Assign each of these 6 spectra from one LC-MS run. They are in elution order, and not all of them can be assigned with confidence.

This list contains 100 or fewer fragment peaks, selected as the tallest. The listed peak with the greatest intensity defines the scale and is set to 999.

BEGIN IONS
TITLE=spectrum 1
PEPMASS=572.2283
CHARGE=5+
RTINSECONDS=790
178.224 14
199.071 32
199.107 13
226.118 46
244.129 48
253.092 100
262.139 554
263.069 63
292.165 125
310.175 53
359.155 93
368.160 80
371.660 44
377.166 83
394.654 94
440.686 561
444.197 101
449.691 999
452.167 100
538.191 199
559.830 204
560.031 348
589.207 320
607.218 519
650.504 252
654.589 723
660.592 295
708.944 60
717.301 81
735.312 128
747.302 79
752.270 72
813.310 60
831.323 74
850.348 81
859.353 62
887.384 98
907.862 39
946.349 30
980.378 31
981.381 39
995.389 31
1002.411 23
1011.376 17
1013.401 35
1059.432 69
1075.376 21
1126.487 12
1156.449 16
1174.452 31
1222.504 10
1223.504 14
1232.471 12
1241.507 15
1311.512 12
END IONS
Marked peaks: nothing assigned
Candidate peptides: unassigned
Measured neutral mass: 2856.105 Da

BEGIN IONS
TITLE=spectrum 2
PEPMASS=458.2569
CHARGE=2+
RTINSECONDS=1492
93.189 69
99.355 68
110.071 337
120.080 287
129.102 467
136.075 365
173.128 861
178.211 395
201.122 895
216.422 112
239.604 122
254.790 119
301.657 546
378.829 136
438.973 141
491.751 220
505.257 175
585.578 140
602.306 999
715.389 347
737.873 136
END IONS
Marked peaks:
ion	m/z
y4	505.26
y5	602.31
y5++	301.66
y6	715.39
b2	201.12
a2	173.13
Candidate peptides:
1. TVLPQAMR [favoured]
Measured neutral mass: 914.499 Da

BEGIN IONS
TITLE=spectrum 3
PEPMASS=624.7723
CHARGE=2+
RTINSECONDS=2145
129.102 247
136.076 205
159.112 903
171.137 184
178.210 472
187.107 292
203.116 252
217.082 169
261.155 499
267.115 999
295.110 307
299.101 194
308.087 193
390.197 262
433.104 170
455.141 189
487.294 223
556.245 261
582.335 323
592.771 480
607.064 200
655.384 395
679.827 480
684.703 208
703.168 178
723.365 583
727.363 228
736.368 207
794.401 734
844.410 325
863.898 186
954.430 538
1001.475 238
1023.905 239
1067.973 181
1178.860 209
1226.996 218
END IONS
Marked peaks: nothing assigned
Candidate peptides: unidentified
Measured neutral mass: 1247.530 Da

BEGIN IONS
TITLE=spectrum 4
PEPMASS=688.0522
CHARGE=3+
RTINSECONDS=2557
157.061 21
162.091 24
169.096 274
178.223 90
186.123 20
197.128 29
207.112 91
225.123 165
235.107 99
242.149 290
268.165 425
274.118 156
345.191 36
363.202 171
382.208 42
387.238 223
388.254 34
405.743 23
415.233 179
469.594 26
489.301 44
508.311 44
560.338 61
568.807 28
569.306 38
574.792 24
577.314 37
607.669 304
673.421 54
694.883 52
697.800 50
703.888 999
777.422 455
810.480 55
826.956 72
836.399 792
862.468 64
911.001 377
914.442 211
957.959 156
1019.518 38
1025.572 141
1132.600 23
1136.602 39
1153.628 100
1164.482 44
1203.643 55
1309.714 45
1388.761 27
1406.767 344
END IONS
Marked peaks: nothing assigned
Candidate peptides: no peptide assigned
Measured neutral mass: 2061.135 Da

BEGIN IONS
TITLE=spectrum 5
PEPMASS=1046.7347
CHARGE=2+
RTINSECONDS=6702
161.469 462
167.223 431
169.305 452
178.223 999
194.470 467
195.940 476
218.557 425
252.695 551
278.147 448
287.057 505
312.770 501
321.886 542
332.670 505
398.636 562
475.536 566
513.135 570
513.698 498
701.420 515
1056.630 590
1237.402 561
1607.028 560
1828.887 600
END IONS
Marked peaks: nothing assigned
Candidate peptides: no peptide assigned
Measured neutral mass: 2091.455 Da

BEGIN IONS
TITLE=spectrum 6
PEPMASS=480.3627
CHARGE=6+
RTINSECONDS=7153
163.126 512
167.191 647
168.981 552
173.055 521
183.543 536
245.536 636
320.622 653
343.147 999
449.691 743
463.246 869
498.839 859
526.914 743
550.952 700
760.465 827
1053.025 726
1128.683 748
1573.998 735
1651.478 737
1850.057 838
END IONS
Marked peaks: nothing assigned
Candidate peptides: none found
Measured neutral mass: 2876.133 Da

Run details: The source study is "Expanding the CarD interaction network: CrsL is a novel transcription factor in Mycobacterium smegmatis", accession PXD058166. The sample was sourced from Mycolicibacterium smegmatis. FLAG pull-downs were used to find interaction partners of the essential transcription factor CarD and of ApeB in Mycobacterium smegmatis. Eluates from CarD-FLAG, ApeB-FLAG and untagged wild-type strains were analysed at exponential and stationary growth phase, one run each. Anti-FLAG M2 resin immunoprecipitation from lysates, elution with 3x FLAG peptide, tryptic digestion; nanoLC on Acclaim PepMap100 50 cm column coupled to Orbitrap Fusion Lumos, label-free. Conditions of this sample: material: cells; genotype: wild type (untagged); time: stationary phase (24 h); medium: Middlebrook 7H9 with 0.2% glycerol and 0.05% Tween 80; extract: anti-FLAG immunoprecipitation eluate. Digestion protease: trypsin. Peptides were fragmented with HCD and the spectra were recorded on Orbitrap Fusion Lumos.